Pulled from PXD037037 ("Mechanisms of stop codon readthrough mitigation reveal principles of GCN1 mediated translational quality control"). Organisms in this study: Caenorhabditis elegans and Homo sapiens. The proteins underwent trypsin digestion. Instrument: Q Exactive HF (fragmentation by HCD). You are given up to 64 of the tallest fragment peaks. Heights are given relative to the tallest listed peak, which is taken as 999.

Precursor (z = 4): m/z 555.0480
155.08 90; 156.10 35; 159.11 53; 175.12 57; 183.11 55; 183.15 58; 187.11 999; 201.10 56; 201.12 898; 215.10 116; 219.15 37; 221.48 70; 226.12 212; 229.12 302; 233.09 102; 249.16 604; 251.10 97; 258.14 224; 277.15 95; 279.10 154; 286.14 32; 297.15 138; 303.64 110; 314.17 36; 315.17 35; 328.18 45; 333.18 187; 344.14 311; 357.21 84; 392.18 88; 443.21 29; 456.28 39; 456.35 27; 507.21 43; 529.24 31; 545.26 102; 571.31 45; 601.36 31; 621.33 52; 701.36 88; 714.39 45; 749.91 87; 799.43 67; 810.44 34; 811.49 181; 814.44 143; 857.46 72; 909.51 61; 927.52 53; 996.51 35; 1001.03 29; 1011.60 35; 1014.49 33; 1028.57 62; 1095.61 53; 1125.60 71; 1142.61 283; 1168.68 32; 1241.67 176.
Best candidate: LYDIDVAK(cm)VNTLIRPDGEK (75%)
Assignments: 249.16: a2; 258.14: y2-H2O; 277.15: b2; 286.14: DVA internal; 315.17: y3-H2O; 328.18: IDV internal; 333.18: y3; 344.14: DID internal; 357.21: VAK(cm) internal; 392.18: b3; 443.21: DIDV internal; 456.28: VAK(cm)V internal; 507.21: YDID internal; 545.26: y5; 701.36: y6; 714.39: y12++; 749.91: y13++; 814.44: y7; 909.51: y8-H2O; 927.52: y8; 1028.57: y9; 1125.60: y10-NH3; 1142.61: y10; 1241.67: y11